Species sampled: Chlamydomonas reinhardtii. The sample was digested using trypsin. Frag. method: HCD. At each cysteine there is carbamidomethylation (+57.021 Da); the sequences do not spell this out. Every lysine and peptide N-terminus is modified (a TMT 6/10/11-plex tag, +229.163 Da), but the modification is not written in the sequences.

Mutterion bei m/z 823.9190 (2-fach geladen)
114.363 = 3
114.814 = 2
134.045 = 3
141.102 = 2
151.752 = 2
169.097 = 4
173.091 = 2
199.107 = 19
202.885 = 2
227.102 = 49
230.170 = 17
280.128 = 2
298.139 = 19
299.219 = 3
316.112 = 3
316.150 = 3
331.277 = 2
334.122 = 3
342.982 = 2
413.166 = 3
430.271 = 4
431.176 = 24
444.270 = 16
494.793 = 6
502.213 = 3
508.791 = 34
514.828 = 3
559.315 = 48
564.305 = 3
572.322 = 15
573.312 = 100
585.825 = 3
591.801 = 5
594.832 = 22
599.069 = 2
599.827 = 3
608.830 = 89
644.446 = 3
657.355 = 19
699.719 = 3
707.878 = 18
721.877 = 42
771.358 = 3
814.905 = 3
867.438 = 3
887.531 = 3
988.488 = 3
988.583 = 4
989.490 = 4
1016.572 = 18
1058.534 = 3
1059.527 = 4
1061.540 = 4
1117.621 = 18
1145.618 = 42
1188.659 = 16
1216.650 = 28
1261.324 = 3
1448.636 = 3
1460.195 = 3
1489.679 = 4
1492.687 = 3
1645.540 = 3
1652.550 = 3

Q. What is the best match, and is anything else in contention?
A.
  GKGGEEEAPEAD (99%)

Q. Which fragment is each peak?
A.
134.045 → y1
334.122 → y3
431.176 → y4
502.213 → y5
644.446 → b2
887.531 → b5
1016.572 → b6
508.791 → b6^2+
1145.618 → b7
573.312 → b7^2+
1216.650 → b8
608.830 → b8^2+
657.355 → b9^2+
721.877 → b10^2+
316.112 → y3-H2O
413.166 → y4-H2O
564.305 → b7-H2O^2+
599.827 → b8-H2O^2+
988.583 → a6
1117.621 → a7
1188.659 → a8
814.905 → precursor-H2O^2+
141.102 → AP-CO internal
169.097 → AP internal
199.107 → PE-CO internal
227.102 → PE internal
280.128 → EAP-H2O internal
298.139 → EAP internal
230.170 → tag ion

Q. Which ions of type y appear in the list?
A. y1, y3, y4 and y5.

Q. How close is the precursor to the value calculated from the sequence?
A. A theoretical m/z of 823.9173 puts the error at +2.0 ppm.

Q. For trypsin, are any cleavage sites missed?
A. The count is 1, after K2.

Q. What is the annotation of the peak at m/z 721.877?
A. The ion at m/z 721.877 is b10^2+, corresponding to the first 10 residues (GKGGEEEAPE), charge 2+.